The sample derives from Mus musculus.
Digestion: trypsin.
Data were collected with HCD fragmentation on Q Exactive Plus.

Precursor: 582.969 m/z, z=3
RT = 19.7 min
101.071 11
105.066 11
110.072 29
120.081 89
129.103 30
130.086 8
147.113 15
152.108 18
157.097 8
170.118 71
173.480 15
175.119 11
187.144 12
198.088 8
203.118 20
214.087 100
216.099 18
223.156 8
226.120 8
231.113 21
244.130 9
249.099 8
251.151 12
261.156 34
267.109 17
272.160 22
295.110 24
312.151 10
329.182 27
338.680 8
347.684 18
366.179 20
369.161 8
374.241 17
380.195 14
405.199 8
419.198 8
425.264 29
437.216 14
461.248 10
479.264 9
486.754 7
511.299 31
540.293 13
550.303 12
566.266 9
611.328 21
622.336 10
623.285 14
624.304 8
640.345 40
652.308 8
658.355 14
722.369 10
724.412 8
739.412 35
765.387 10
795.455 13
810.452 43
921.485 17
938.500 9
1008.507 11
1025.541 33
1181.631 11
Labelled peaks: 147.11 is y1+, 261.16 is y2+, 374.24 is y3+, 511.30 is y4+, 640.35 is y5+, 739.41 is y6+, 810.45 is y7+, 938.50 is y8+, 1025.54 is y9+, 1181.63 is y11+, 295.11 is b2+, 566.27 is b4+, 623.29 is b5+, 312.15 is b5++, 405.20 is b7++, 129.10 is y1-H2O+, 130.09 is y1-NH3+, 244.13 is y2-NH3+, 622.34 is y5-H2O+, 921.49 is y8-NH3+, 461.25 is y8-NH3++, 1008.51 is y9-NH3+, 231.11 is b2-CH4SO+, 658.36 is b6-CH4SO+, 157.10 is int GV, 198.09 is int SQ-H2O, 216.10 is int SQ, 223.16 is int HI-CO, 249.10 is int EH-H2O, 251.15 is int HI, 267.11 is int EH, 272.16 is int GK(hib), 329.18 is int GK(hib)G, 366.18 is int VEH, 380.20 is int EHI, 419.20 is int M(ox)GK(hib), 437.22 is int AVEH, 479.26 is int VEHI, 101.07 is immonium Q, 110.07 is immonium H, 120.08 is immonium F
Proposed sequence: FM(ox)GK(hib)GVSQAVEHINK
Confidence: 85%
Alternatives: -
Modifications: oxidation on M2 and hydroxyisobutyrylation on K4; Chemical formula: C76H123N21O24S; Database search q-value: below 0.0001; Neutral mass: 1745.885 Da